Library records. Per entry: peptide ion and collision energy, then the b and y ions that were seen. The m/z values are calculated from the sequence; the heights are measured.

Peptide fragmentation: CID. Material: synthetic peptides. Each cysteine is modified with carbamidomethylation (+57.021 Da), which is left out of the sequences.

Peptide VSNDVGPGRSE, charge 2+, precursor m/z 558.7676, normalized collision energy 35
187.108;20 b2
235.092;40 y2
301.151;60 b3
391.194;20 y3
416.178;190 b4
441.725;20 b9(2+)
448.215;20 y4
465.717;80 y9(2+)
485.241;60 b10(2+)
509.233;70 y10(2+)
515.246;310 b5
545.268;240 y5
572.267;60 b6
602.289;1000 y6
701.358;200 y7
726.342;10 b8
816.385;60 y8
882.443;100 b9
930.428;70 y9
969.475;30 b10
1017.460;20 y10

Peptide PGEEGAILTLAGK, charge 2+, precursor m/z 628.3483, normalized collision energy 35
204.134;90 y2
275.171;150 y3
284.124;300 b3
301.697;20 y6(2+)
358.239;20 y7(2+)
388.255;150 y4
393.758;50 y8(2+)
413.167;500 b4
422.269;10 y9(2+)
470.188;90 b5
486.790;70 y10(2+)
489.303;430 y5
541.225;330 b6
551.311;50 y11(2+)
579.822;80 y12(2+)
602.387;640 y6
654.309;220 b7
715.471;550 y7
767.393;210 b8
786.508;310 y8
843.530;1000 y9
868.441;100 b9
972.572;360 y10
981.525;70 b10
1052.562;70 b11
1101.615;210 y11
1109.584;70 b12
1158.636;340 y12

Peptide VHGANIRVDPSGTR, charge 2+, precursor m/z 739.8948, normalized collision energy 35
481.762;10 b9(2+)
517.273;910 y5
593.320;20 y11(2+)
690.361;20 y13(2+)
731.368;60 y7
962.517;1000 b9

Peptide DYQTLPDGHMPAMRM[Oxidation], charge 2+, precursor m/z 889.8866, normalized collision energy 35
407.156;30 b3
473.706;20 y8(2+)
508.204;90 b4
579.746;80 y10(2+)
621.285;330 y5
636.288;40 y11(2+)
686.812;60 y12(2+)
750.841;20 y13(2+)
752.325;90 y6
807.364;90 b14(2+)
832.373;270 y14(2+)
833.368;80 b7
946.406;180 y8
1027.448;70 b9
1061.432;20 y9
1158.485;1000 y10
1271.569;40 y11
1326.578;10 b12
1372.617;30 y12
1457.619;20 b13

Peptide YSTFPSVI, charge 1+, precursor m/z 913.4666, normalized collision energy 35
318.202;10 y3
415.255;1000 y4
499.219;30 b4
562.324;162 y5
596.271;20 b5
663.371;101 y6
683.304;61 b6
782.372;758 b7

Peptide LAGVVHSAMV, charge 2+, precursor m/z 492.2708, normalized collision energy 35
185.128;270 b2
242.150;60 b3
249.127;200 y2
341.218;140 b4
368.211;80 b8(2+)
371.699;20 y7(2+)
400.210;120 y8(2+)
407.196;50 y4
433.731;730 b9(2+)
435.729;100 y9(2+)
440.287;90 b5
544.255;120 y5
577.346;110 b6
643.323;490 y6
664.378;30 b7
735.415;540 b8
742.392;50 y7
799.413;1000 y8
866.455;910 b9
870.450;110 y9